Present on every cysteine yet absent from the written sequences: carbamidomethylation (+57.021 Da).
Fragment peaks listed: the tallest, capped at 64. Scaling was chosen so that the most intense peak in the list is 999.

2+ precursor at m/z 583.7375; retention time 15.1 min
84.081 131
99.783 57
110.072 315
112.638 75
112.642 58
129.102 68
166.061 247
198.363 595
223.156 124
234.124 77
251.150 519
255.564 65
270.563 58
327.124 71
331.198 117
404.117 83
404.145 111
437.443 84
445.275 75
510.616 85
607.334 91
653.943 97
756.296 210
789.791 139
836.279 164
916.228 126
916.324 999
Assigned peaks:
* 916.324 = y8
* 251.150 = b2
* 110.072 = imm H
* 756.296 = y7
* 836.279 = b7
* 84.081 = imm K-NH3
* 223.156 = a2
* 331.198 = y3
* 129.102 = y1-H2O
Match: LHCCGADSPK, carrying a sodium ion in place of a proton (+21.982 Da) at an undetermined site [0.40]; alternatively something else [0.60]
Precursor neutral mass: 1165.460 Da

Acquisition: Material from Schistosoma mansoni was analysed. The study maps the proteins of the esophagus and gut of adult Schistosoma mansoni to find vaccine candidates targeted by protective immunity. Dissected esophageal fragments and male heads were compared by shotgun proteomics with the posterior third of the male body, used as a reference proteome for relative quantification. Sample details: material: esophageal fragment; time: adult, 45 days after mouse infection. Cleaved with trypsin.